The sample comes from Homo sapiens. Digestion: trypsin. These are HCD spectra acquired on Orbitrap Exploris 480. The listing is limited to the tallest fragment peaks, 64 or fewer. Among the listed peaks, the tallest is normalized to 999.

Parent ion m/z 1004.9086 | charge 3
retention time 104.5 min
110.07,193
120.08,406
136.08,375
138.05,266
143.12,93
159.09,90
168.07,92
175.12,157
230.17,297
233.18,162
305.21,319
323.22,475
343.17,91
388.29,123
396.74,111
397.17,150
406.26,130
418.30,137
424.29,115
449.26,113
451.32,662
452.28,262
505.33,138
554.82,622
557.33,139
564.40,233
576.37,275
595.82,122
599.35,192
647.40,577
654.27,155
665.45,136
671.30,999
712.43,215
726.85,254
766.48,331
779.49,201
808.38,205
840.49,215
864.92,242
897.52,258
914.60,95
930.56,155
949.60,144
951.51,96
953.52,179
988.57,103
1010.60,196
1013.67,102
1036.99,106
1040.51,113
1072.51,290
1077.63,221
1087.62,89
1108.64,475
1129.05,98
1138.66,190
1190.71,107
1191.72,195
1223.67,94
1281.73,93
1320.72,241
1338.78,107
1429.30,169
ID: (+304.21)-FFLQGIQLNTILPDARDPAFK(+304.21)
Est. probability: 99%
Elemental formula: C129[13C]14H224N30[15N]4O36 | Calculated mass: 3011.7094 Da | Error: -1.8 ppm | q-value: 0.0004 | From protein: Lysosome-associated membrane glycoprotein 1 (LAMP1, P11279) | Position in protein: 299-319 | Measured neutral mass: 3011.704 Da | Order not shown by the fragments: L8-L12, A15-D17, P18-F20
Annotation:
120.08,F immonium
305.21,cleaved tag
343.17,internal-DAR
424.29,a1
451.32,y1
452.28,b1
554.82,y7 2+
599.35,b2
712.43,b3
766.48,y4
840.49,b4
897.52,b5
1010.60,b6
1108.64,y7
1138.66,b7
1223.67,y8
1320.72,y9